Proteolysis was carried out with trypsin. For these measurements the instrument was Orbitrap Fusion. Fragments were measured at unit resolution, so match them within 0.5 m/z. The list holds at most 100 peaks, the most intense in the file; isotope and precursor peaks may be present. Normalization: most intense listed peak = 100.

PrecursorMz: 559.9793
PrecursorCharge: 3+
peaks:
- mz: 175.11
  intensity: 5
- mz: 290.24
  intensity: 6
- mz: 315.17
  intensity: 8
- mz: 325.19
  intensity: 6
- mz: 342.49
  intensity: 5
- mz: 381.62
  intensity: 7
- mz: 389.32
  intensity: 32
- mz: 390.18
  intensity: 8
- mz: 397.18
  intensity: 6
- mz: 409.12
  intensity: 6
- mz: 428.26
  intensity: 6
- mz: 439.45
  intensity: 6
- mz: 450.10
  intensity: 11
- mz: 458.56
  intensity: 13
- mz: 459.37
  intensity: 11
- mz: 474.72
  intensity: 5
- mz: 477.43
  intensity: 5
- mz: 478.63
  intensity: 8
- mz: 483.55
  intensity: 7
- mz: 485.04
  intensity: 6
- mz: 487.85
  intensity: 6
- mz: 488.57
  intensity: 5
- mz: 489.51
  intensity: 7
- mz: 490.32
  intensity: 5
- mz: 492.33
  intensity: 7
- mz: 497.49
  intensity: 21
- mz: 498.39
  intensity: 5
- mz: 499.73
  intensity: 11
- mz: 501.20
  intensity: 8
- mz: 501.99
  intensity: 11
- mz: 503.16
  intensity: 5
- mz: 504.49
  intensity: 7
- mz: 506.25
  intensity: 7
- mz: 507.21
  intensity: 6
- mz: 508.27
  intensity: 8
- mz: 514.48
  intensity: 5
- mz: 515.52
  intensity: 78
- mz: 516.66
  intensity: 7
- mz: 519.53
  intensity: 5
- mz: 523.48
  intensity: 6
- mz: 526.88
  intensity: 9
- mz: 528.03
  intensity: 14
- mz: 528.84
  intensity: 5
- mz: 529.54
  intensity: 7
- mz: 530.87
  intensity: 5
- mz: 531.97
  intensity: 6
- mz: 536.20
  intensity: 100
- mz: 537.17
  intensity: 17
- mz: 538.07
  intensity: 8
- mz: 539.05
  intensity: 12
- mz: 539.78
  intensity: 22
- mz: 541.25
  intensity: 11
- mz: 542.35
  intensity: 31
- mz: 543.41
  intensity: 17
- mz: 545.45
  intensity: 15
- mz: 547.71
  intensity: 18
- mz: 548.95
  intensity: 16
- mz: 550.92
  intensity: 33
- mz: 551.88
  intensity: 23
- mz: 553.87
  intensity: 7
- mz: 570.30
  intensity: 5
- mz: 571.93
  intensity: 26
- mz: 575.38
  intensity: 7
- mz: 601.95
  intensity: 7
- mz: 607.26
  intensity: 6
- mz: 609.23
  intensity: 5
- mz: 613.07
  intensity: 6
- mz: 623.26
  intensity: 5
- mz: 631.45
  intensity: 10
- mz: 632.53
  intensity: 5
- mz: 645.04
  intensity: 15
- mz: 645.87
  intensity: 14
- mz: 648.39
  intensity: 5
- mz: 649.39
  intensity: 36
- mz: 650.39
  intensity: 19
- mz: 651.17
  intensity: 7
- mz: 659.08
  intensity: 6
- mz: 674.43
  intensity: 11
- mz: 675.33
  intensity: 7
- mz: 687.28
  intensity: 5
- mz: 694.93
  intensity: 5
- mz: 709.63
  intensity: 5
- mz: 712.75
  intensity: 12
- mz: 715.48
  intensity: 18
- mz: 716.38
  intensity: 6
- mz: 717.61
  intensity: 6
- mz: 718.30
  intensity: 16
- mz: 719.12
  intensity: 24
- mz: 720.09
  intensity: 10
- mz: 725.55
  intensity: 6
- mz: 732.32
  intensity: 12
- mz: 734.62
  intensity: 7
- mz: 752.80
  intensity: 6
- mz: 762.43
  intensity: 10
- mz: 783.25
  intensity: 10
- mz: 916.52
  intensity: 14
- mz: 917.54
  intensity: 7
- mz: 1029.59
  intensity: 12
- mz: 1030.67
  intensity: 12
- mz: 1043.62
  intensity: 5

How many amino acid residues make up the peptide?
14 residues long.

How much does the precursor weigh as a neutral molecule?
1676.916 Da [(m/z − 1.00728) × 3].

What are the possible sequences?
IEGKPYEVLLFVDR
Estimated probability: 99%
Other candidates: n/a

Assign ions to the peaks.
y_4	536.20
b_9++	515.52
y_5	649.39
y_3	389.32
b_10++	571.93
y_5 M+1	650.39
y_4 M+1	537.17
y_12++	718.30
b_8	916.52
b_9	1029.59
y_13++	783.25
y_5-H2O	631.45
y_6	762.43
y_3 M+1	390.18
b_8 M+1	917.54
b_4	428.26
y_2	290.24
b_12++	694.93
y_1	175.11
y_5-H2O M+1	632.53

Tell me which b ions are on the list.
b4, b8, b9, b10 and b12.

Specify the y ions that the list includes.
y1, y2, y3, y4, y5, y6, y12 and y13.

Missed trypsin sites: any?
None present.